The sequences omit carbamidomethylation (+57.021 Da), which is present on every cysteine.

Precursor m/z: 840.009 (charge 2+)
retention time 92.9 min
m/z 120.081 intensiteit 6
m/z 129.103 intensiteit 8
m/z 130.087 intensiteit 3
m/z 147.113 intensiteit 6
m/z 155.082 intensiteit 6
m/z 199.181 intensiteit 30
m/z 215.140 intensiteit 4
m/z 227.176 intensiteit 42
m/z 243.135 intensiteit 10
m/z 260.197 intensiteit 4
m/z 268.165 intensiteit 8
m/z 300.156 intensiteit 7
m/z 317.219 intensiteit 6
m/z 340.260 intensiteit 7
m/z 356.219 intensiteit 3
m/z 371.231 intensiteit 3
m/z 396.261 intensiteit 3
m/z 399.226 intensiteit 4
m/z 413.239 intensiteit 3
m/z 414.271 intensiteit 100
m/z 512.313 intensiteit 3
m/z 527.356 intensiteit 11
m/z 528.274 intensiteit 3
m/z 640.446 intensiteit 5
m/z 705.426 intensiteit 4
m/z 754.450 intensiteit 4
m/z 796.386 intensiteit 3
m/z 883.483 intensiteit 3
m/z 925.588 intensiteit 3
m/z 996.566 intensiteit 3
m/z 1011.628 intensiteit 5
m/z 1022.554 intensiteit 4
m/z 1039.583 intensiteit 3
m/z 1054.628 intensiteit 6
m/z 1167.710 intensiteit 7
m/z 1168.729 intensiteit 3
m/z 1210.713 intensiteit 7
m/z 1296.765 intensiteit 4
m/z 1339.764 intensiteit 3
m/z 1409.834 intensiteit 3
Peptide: (carb)-LLLEGVENKLIPGLK
Posterior probability: 0.70
Next best: LLLEGVENK(carb)LIPGLK, 0.30
The doubt is over which residue is modified.
What each peak is (first sequence): 129.103 [a(1)] | 130.087 [y(1)-NH3] | 147.113 [y(1)] | 155.082 [PG internal] | 199.181 [LL-CO internal] | 215.140 [LE-CO internal] | 227.176 [LL internal] | 243.135 [LE internal] | 260.197 [y(2)] | 268.165 [IPG internal] | 300.156 [LEG internal] | 317.219 [y(3)] | 356.219 [LLE internal] | 396.261 [y(4)-H2O] | 399.226 [LEGV internal] | 413.239 [LLEG internal] | 414.271 [y(4)] | 512.313 [b(4)] | 527.356 [y(5)] | 640.446 [y(6)] | 705.426 [y(13)(2+)] | 1011.628 [y(9)] | 1022.554 [b(9)-NH3] | 1039.583 [b(9)] | 1167.710 [y(11)] | 1296.765 [y(12)] | 1409.834 [y(13)]

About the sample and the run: The origin of the sample is Homo sapiens. Sample conditions: material: liver tissue; method: LC-MS/MS, Q Exactive HF. The digestion used trypsin. These are HCD spectra.